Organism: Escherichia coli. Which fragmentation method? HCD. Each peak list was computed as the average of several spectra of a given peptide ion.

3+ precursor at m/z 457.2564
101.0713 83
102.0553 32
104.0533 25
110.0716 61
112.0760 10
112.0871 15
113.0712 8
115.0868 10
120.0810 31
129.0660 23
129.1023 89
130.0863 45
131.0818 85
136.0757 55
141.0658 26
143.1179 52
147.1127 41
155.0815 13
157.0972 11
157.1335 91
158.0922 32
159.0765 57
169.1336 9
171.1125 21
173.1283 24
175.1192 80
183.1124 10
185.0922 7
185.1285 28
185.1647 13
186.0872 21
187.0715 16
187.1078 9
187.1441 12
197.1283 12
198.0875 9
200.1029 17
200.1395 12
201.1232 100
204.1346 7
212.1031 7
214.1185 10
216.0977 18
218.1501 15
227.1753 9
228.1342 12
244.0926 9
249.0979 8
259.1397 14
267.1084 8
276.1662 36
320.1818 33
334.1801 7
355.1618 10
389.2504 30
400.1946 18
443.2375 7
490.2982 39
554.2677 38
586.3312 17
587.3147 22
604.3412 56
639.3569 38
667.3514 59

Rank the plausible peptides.
GADRPGIVNTITR
Conf.: almost certain

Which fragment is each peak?
101.07 (a2); 112.09 (imm R-17); 129.07 (b2); 158.09 (y1-17); 175.12 (y1); 216.10 (a3); 244.09 (b3); 259.14 (y2-17); 276.17 (y2); 334.18 (b7^2+); 389.25 (y3); 400.19 (b4); 490.30 (y4); 554.27 (b6); 586.33 (y5-18); 587.31 (y5-17); 604.34 (y5); 639.36 (a7); 667.35 (b7)

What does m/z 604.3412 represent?
That peak, m/z 604.3412, is y5: the last 5 residues (NTITR), charge 1+.

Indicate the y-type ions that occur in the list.
y1, y2, y3, y4 and y5.

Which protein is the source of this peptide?
Glycine cleavage system transcriptional repressor (gcvR, P0A9I3), residues 15 to 27.

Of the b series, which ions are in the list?
b2, b3, b4, b6 and b7.